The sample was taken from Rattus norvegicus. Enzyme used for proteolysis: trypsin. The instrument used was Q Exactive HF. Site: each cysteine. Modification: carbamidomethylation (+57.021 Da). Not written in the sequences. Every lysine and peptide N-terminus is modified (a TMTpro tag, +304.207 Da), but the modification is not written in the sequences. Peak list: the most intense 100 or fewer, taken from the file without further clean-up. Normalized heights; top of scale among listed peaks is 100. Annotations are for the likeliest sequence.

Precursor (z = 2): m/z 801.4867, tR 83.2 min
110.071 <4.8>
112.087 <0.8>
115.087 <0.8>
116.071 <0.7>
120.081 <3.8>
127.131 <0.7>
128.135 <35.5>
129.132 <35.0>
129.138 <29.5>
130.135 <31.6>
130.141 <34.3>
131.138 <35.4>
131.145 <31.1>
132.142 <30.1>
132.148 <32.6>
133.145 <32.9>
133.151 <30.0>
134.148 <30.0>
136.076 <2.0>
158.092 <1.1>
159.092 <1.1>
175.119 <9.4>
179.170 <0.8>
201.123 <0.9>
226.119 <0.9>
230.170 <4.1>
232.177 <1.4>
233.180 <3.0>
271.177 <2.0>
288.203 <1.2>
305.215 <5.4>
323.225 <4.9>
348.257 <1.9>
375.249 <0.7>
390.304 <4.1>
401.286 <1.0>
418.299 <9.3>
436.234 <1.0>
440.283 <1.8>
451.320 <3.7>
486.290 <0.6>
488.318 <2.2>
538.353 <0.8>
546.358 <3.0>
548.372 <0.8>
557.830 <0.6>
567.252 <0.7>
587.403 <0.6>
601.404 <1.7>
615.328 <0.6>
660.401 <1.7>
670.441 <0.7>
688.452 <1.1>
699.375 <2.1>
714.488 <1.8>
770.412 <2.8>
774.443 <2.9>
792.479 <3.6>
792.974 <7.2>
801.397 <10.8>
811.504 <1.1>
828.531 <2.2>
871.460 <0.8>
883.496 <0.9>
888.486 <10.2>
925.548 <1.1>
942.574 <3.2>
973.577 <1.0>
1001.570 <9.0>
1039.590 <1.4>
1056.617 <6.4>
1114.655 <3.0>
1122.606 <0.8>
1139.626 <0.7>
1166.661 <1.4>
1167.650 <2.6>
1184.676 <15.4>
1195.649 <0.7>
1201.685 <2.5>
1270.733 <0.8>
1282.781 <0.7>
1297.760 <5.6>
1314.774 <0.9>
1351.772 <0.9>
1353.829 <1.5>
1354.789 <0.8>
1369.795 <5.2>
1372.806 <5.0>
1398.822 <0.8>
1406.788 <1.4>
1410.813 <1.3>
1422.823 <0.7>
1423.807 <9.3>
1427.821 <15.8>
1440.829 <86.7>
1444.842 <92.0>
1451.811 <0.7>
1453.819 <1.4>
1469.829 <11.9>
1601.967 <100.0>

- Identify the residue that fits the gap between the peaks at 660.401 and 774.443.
  A residue mass of 114.043, that of asparagine (N), matches the observed gap of 114.042.

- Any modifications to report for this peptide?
  No modification to report.

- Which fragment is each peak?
  175.119 y1 +R, 288.203 y2 +I, 401.286 y3 +I, 488.318 y4 +S, 601.404 y5 +L, 714.488 y6 +L, 828.531 y7 +N, 942.574 y8 +N, 1056.617 y9 +N, 1184.676 y10 +Q, 418.299 b1 +L, 546.358 b2 +Q, 660.401 b3 +N, 774.443 b4 +N, 888.486 b5 +N, 1001.570 b6 +L, 1114.655 b7 +L, 1201.685 b8 +S, 1314.774 b9 +I, 158.092 y1-17, 271.177 y2-17, 811.504 y7-17, 925.548 y8-17, 1039.590 y9-17, 1166.661 y10-18, 1167.650 y10-17, 871.460 b5-17, 390.304 a1, 973.577 a6, 792.479 precursor-18^2, 792.974 precursor-17^2, 1601.967 precursor, 112.087 immonium R-17, 305.215 cleaved tag, 127.131 reporter ion, 128.135 reporter ion, 129.132 reporter ion, 129.138 reporter ion, 130.135 reporter ion, 130.141 reporter ion, 131.138 reporter ion, 131.145 reporter ion, 132.142 reporter ion, 132.148 reporter ion, 133.145 reporter ion, 133.151 reporter ion, 134.148 reporter ion

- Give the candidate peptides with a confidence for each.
    LQNNNLLSIIR 99%